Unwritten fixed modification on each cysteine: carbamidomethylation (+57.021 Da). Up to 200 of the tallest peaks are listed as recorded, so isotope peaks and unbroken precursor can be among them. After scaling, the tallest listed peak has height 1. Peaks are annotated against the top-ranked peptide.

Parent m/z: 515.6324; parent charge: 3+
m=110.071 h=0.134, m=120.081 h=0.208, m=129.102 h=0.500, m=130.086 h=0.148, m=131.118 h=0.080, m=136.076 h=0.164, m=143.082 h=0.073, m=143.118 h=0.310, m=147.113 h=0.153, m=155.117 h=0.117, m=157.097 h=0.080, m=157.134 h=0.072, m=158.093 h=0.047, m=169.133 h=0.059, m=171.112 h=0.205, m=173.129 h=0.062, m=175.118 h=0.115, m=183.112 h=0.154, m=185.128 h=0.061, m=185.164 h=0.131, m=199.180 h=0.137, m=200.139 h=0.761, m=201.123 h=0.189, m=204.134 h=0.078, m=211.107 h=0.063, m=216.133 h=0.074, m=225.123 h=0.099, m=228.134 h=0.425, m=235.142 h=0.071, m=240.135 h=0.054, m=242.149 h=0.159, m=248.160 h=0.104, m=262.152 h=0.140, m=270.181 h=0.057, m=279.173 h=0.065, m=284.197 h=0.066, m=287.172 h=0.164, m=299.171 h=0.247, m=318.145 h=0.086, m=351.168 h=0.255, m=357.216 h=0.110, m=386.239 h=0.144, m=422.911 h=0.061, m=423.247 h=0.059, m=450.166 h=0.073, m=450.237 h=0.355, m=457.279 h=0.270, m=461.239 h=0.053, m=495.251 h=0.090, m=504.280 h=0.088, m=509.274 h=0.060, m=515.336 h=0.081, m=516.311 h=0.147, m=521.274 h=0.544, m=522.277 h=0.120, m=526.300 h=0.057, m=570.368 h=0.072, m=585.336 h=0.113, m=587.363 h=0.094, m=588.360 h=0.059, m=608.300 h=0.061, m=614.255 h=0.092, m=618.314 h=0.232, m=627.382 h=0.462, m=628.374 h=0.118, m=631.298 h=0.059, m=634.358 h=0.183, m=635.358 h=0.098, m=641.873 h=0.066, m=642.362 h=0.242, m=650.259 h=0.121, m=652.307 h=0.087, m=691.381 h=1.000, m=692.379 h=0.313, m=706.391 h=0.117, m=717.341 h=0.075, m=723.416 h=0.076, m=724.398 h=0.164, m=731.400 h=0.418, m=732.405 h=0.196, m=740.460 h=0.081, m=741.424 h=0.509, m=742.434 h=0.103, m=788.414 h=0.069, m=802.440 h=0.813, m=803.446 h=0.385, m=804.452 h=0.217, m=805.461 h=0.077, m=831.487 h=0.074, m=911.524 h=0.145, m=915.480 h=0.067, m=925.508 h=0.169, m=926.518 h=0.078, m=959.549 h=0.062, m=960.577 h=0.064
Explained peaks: 129.102 y1-H2O | 130.086 y1-NH3 | 147.113 y1 | 204.134 y2 | 216.133 b2 | 242.149 internal-GLA | 270.181 internal-IGV | 284.197 internal-IGL | 287.172 y3-CH4SO | 318.145 internal-AVM(+15.99) | 351.168 y3 | 386.239 y4-CH4SO | 450.237 y4 | 457.279 y5-CH4SO | 521.274 y5 | 522.277 y5 M+1 | 585.336 b5 | 627.382 y7-CH4SO | 634.358 y6 | 635.358 y6 M+1 | 642.362 b6 | 691.381 y7 | 692.379 y7 M+1 | 723.416 b7-H2O | 724.398 b7-NH3 | 740.460 y8-CH4SO | 741.424 b7 | 742.434 b7 M+1 | 911.524 b9
Possible sequences: {"SKQQIGVIGLAVM(+15.99)GK": "high, 99%"}
Mass error: -0.1 ppm
Explained intensity: 42%
Cleavages seen: 11 of 14
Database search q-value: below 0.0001
From protein: 6-phosphogluconate dehydrogenase, decarboxylating (BATR1942_10240, A0ABN3ZBJ5)
Measured neutral mass: 1543.875 Da
Order taken from the database: S1-K2, Q3-I5
Probable co-eluting peptide: NLALNIESR, 2+, precursor 515.29. Ions: 175.118 y1 | 228.134 b2 | 262.152 y2 | 299.171 b3 | 504.280 y4 | 526.300 b5 | 731.400 y6 | 802.440 y7

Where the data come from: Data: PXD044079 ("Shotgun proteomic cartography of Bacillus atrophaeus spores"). This one is from Bacillus atrophaeus ATCC 9372. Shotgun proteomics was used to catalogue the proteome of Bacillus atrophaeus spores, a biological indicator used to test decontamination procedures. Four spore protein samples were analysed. Conditions of this sample: strain: ATCC 9372; material: spores; extract: SDS-PAGE single band, trypsin digest. Enzyme used for proteolysis: trypsin. The mass spectrometer used for acquisition was Q Exactive HF.